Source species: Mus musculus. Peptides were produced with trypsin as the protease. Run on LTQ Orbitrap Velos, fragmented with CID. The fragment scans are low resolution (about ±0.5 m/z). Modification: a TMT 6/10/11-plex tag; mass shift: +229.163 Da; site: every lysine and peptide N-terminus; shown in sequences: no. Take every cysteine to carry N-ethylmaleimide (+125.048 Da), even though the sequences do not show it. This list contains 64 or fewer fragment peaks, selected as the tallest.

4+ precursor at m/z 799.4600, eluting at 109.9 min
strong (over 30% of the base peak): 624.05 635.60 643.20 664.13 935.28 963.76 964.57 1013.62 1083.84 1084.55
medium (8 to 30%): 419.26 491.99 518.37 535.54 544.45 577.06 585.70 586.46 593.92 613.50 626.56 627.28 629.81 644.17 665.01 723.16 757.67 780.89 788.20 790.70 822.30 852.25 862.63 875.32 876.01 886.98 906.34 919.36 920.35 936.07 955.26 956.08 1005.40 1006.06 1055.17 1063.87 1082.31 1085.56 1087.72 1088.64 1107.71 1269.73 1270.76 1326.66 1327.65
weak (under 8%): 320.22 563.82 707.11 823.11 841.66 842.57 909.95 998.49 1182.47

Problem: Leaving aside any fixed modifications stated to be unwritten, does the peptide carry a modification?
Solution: No, there is none to report.

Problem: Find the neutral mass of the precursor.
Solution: The expression (m/z − 1.00728) × 4 evaluates to 3193.811 Da.

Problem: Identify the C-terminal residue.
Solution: K, that is, lysine.

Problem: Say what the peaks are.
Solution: 1087.72 y7, 544.45 y7^2, 593.92 y8^2 +V, 757.67 y10^2 +CV, 886.98 y12^2 +EE, 935.28 y13^2 +P, 624.05 y13^3, 963.76 y14^2 +G, 1063.87 y16^2 +TV, 491.99 b7^2, 535.54 b8^2 +S, 1269.73 b10 +TV, 635.60 b10^2, 1326.66 b11 +G, 664.13 b11^2, 1005.40 b16^2, 1088.64 y7 M+1, 1270.76 b10 M+1

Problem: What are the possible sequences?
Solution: GRAELLISTVGPEECVVPFLTRPK
Assignment confidence: 99%
Lower-ranked matches: none found

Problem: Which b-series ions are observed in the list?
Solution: b7, b8, b10, b11 and b16.

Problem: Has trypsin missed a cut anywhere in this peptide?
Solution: n = 1; after R2.